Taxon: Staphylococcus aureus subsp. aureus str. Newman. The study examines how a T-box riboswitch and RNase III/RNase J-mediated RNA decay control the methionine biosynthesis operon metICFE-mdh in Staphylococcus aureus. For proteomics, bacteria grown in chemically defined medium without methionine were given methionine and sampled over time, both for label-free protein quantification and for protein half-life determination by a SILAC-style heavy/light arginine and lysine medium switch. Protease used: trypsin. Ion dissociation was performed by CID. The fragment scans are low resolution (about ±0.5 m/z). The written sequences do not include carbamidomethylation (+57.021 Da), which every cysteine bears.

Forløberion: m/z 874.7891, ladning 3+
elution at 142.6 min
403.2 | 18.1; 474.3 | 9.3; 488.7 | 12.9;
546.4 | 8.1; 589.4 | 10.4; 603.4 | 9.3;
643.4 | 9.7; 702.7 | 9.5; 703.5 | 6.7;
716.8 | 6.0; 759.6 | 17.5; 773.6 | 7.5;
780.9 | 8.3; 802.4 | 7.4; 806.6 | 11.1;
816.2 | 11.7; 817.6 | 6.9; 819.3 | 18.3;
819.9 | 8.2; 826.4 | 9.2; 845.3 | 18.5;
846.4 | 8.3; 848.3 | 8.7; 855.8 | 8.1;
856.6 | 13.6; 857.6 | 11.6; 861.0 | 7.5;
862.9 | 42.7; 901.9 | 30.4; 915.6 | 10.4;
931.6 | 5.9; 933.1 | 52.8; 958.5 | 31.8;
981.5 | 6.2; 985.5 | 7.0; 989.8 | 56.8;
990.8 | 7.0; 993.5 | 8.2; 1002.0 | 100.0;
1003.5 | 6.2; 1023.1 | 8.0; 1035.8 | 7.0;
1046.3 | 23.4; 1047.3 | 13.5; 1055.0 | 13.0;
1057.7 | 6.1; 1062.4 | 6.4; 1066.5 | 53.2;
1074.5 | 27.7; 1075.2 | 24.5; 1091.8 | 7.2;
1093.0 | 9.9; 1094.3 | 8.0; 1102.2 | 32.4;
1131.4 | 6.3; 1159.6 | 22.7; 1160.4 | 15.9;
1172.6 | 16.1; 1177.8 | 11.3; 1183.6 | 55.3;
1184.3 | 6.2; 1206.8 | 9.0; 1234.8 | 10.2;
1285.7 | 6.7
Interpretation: QQYAESLLEQLIDDGLSGEELK(+8)K(+8)
ID confidence: secure
Modified residues: a heavy SILAC label on K22 and a heavy SILAC label on K23 | Chemical formula: C101[13C]12H184N24[15N]4O42 | Precursor error: +1.8 ppm | Bond coverage: 13 of 22 | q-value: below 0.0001 | Protein match: Uncharacterized protein (NWMN_2002, A0A0H3K9L8) | Residues: 126-148 | Organism: Staphylococcus aureus | Measured neutral mass: 2621.345 Da
Ions assigned:
403.2 | 18.1 (b3-NH3 or y11(3+)); 474.3 | 9.3 (b4-NH3); 488.7 | 12.9 (unassigned);
546.4 | 8.1 (y10(2+)); 589.4 | 10.4 (unassigned); 603.4 | 9.3 (unassigned);
643.4 | 9.7 (b11-H2O(2+)); 702.7 | 9.5 (unassigned); 703.5 | 6.7 (unassigned);
716.8 | 6.0 (y13(2+)); 759.6 | 17.5 (unassigned); 773.6 | 7.5 (unassigned);
780.9 | 8.3 (y14(2+)); 802.4 | 7.4 (b7-H2O); 806.6 | 11.1 (y7);
816.2 | 11.7 (unassigned); 817.6 | 6.9 (unassigned); 819.3 | 18.3 (unassigned);
819.9 | 8.2 (unassigned); 826.4 | 9.2 (unassigned); 845.3 | 18.5 (y15(2+));
846.4 | 8.3 (unassigned); 848.3 | 8.7 (unassigned); 855.8 | 8.1 (unassigned);
856.6 | 13.6 (unassigned); 857.6 | 11.6 (unassigned); 861.0 | 7.5 (unassigned);
862.9 | 42.7 (unassigned); 901.9 | 30.4 (y16(2+)); 915.6 | 10.4 (unassigned);
931.6 | 5.9 (unassigned); 933.1 | 52.8 (unassigned); 958.5 | 31.8 (y17(2+));
981.5 | 6.2 (unassigned); 985.5 | 7.0 (unassigned); 989.8 | 56.8 (unassigned);
990.8 | 7.0 (unassigned); 993.5 | 8.2 (unassigned); 1002.0 | 100.0 (y18(2+));
1003.5 | 6.2 (unassigned); 1023.1 | 8.0 (unassigned); 1035.8 | 7.0 (unassigned);
1046.3 | 23.4 (unassigned); 1047.3 | 13.5 (unassigned); 1055.0 | 13.0 (unassigned);
1057.7 | 6.1 (y19-H2O(2+)); 1062.4 | 6.4 (b9); 1066.5 | 53.2 (y19(2+));
1074.5 | 27.7 (y10-NH3); 1075.2 | 24.5 (unassigned); 1091.8 | 7.2 (y10);
1093.0 | 9.9 (unassigned); 1094.3 | 8.0 (unassigned); 1102.2 | 32.4 (y20(2+));
1131.4 | 6.3 (unassigned); 1159.6 | 22.7 (unassigned); 1160.4 | 15.9 (unassigned);
1172.6 | 16.1 (b10-H2O); 1177.8 | 11.3 (unassigned); 1183.6 | 55.3 (y21(2+));
1184.3 | 6.2 (unassigned); 1206.8 | 9.0 (y11); 1234.8 | 10.2 (b22(2+));
1285.7 | 6.7 (b11-H2O)